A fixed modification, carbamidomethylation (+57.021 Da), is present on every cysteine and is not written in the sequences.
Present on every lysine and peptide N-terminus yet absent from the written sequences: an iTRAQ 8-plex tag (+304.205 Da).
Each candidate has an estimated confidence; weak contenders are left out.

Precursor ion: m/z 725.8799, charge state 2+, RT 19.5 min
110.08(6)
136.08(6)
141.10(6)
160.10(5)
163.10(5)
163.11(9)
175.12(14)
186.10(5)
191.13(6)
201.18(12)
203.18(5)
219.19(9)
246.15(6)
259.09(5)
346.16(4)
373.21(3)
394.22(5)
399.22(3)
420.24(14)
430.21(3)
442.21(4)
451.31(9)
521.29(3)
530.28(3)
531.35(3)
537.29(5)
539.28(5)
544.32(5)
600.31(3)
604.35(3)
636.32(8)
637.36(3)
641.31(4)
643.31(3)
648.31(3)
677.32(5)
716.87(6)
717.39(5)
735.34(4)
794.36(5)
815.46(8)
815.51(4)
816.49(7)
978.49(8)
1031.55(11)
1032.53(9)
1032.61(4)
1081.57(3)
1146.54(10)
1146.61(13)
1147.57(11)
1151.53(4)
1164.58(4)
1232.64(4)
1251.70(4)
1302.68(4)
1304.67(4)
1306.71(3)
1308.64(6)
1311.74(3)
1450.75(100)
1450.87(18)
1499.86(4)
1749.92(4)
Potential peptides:
* DTDASIANALR: 98%
Formula: C53[13C]7H103N18[15N]O22
Calculated monoisotopic mass: 1449.7730 Da
Error: -19.1 ppm
Matched intensity: 18%
Measured neutral mass: 1449.745 Da
Order taken from the database: A4-I6, N8-L10
Assignments: 175.12 = y1; 420.24 = b1; 521.29 = b2; 544.32 = y5; 636.32 = b3; 717.39 = precursor-NH3^2+; 815.46 = y8; 978.49 = b7; 1031.55 = y10; 1146.54 = b9-NH3

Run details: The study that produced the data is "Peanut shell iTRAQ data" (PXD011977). The origin of the sample is Arachis hypogaea. Proteins were subjected to digestion with trypsin. These spectra were measured on TripleTOF 5600.